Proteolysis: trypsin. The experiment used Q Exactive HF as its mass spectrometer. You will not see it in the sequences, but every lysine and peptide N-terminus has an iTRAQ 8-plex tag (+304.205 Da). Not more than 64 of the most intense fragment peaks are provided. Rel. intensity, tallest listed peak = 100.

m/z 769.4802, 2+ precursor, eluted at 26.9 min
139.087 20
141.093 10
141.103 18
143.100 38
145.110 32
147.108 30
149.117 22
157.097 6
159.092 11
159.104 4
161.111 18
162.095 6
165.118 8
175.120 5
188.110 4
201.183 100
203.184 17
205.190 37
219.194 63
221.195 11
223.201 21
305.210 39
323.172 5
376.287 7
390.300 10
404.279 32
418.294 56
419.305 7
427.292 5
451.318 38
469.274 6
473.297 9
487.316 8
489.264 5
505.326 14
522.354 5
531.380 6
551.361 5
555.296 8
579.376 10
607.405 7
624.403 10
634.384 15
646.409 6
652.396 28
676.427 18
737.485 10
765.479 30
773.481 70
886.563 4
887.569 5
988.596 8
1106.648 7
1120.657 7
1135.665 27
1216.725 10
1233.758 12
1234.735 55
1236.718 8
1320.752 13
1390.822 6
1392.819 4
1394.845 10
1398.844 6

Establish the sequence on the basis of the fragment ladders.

For precursor m/z 769.4802 and charge 2+: neutral mass 1536.946 Da.

y ions, from the C-terminus, starting at water plus a proton (19.018):
y1 451.318: +432.300 = K(+304.21)
y2 522.354: +71.036 = A
y3 579.376: +57.022 = G
y4 676.427: +97.051 = P
y5 773.481: +97.054 = P
y6 886.563: +113.082 = L/I
y8 1120.657: +234.094 = a gap (could be A + Y, or F + S, or H + P, in either order)
Spacing between the final y ion and MH+: 417.30 = L/I with the terminal +304.21

b ions in order from the N-terminus, measured from a proton (1.007):
b1 418.294: +417.287 = L/I with the terminal +304.21
b2 505.326: +87.032 = S
b3 652.396: +147.070 = F
b4 765.479: +113.083 = L/I

So the match is ISFLPPGAK, and its mass works out to 1536.949 Da. The masses do not tell L from I, so that choice is not read from the ladders.

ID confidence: 99%
Peak identities:
* 773.481 = y5
* 418.294 = b1
* 305.210 = whole tag
* 451.318 = y1
* 765.479 = b4
* 652.396 = b3
* 676.427 = y4
* 634.384 = b3-18
* 505.326 = b2
* 737.485 = a4
* 624.403 = a3
* 390.300 = a1
* 579.376 = y3
* 487.316 = b2-18
* 1120.657 = y8
* 887.569 = y6 M+1
* 522.354 = y2
* 323.172 = int PPGA
* 886.563 = y6